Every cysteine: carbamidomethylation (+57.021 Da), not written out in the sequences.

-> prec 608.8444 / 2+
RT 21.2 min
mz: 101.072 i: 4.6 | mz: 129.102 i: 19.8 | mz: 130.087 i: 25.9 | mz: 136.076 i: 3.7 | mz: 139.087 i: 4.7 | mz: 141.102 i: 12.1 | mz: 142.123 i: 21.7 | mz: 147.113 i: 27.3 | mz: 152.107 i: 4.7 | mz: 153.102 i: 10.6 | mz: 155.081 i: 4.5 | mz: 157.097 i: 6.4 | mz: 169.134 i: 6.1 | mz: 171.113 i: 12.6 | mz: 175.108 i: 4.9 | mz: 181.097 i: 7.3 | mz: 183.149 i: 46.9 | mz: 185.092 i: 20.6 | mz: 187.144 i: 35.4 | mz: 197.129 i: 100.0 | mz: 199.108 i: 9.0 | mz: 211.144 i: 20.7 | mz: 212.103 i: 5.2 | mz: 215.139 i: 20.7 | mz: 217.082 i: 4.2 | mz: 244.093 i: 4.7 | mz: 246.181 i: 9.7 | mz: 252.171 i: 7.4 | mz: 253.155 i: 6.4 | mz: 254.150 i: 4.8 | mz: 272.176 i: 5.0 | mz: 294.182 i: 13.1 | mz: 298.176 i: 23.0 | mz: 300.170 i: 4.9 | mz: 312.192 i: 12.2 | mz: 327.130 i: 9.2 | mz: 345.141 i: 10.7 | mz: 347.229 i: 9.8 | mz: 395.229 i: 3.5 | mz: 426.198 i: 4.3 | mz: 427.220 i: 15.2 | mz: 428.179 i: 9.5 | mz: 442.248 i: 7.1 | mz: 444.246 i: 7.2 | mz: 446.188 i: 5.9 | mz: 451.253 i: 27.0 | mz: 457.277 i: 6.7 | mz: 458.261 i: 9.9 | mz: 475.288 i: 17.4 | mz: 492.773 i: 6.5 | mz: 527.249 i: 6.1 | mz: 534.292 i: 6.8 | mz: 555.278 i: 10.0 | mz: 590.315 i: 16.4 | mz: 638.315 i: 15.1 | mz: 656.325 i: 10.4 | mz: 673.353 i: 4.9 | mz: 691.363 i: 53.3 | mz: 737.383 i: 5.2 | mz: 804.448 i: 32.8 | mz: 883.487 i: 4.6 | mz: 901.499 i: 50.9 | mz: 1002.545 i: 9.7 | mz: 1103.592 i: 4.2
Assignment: ITTPLTDQTVK
Match probability: 99%
Mods: none; Precursor error: +2.6 ppm; Intensity explained: 79%; Bond coverage: 10 of 10; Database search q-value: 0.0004; Order not shown by the fragments: none
Ion assignments:
| m/z | ion |
|---|---|
| 101.072 | imm Q |
| 129.102 | y_1-H2O |
| 130.087 | y_1-NH3 |
| 147.113 | y_1 |
| 171.113 | internal-TP-CO |
| 181.097 | internal-TP-H2O |
| 183.149 | internal-PL-CO |
| 187.144 | a_2 |
| 197.129 | b_2-H2O |
| 199.108 | internal-TP |
| 211.144 | internal-PL |
| 215.139 | b_2 |
| 217.082 | internal-TD |
| 244.093 | internal-DQ |
| 246.181 | y_2 |
| 294.182 | internal-TPL-H2O |
| 298.176 | b_3-H2O |
| 312.192 | internal-TPL |
| 327.130 | internal-TDQ-H2O |
| 345.141 | internal-TDQ |
| 347.229 | y_3 |
| 395.229 | b_4-H2O |
| 427.220 | internal-PLTD |
| 442.248 | y_8-H2O^2 |
| 446.188 | internal-TDQT |
| 451.253 | y_8^2 |
| 457.277 | y_4-H2O |
| 458.261 | y_4-NH3 |
| 475.288 | y_4 |
| 492.773 | y_9-H2O^2 |
| 555.278 | internal-PLTDQ |
| 590.315 | y_5 |
| 656.325 | internal-PLTDQT |
| 673.353 | y_6-H2O |
| 691.363 | y_6 |
| 804.448 | y_7 |
| 883.487 | y_8-H2O |
| 901.499 | y_8 |
| 1002.545 | y_9 |
| 1103.592 | y_10 |

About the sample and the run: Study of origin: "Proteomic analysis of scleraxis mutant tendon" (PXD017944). The sample was taken from Mus musculus. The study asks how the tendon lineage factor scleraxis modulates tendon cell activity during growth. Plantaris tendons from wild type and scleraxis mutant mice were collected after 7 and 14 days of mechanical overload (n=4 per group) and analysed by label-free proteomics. Cleaved with trypsin. Acquired on Q Exactive.